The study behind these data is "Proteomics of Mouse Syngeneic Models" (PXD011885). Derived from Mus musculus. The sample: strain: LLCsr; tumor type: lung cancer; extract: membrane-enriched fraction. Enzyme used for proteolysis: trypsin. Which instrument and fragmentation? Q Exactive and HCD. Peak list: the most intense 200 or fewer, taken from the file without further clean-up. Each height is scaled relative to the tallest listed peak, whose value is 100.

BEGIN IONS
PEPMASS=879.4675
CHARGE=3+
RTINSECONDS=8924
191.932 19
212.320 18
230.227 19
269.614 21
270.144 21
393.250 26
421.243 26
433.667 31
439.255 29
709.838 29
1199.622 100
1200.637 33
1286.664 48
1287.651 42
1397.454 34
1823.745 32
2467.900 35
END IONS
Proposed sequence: (pyro)-QITIIDSPC(cam)LIISPC(cam)NSPTALALR
Est. probability: 60%
Also possible: none found
Interpreted peaks: y11 1199.62 | y12 1286.66 | b4 439.26 | b4-H2O 421.24 | int PTA 270.14